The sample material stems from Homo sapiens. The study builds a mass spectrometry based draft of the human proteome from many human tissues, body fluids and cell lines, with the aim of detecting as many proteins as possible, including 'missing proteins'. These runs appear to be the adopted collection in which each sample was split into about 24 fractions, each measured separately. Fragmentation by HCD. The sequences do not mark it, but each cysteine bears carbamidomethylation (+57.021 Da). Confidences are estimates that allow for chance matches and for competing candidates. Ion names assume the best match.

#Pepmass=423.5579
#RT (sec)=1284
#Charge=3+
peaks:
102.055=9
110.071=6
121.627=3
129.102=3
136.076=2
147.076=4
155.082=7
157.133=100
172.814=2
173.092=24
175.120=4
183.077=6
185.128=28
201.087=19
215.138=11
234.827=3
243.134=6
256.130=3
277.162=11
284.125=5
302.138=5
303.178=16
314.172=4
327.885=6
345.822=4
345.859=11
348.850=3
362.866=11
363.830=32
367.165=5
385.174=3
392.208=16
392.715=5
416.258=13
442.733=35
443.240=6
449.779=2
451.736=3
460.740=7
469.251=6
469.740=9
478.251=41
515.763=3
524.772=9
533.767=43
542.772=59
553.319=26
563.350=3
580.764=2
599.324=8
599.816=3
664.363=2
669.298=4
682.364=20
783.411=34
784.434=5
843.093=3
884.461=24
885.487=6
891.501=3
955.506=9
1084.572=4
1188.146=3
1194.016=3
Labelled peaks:
102.055 Imm-E
110.071 Imm-H
147.076 y1
155.082 internal AT-H2O
157.133 a2
173.092 internal AT
183.077 internal EA-H2O
185.128 b2
201.087 internal EA
215.138 internal LE-CO
243.134 internal LE
277.162 y4^2
303.178 y2
314.172 b3
392.208 y6^2
416.258 y3
442.733 y7^2
469.251 y8-H2O^2
469.740 y8-NH3^2
478.251 y8^2
533.767 y9-H2O^2
542.772 y9^2
553.319 y4
682.364 y5
783.411 y6
884.461 y7
Suggested sequence: ALEATTEHIRQ
Chance of being right: 0.99
Precursor mass error: -0.2 ppm
Matched intensity: 75%
Bond coverage: 9 of 10
Residues the ladder does not order: A1-L2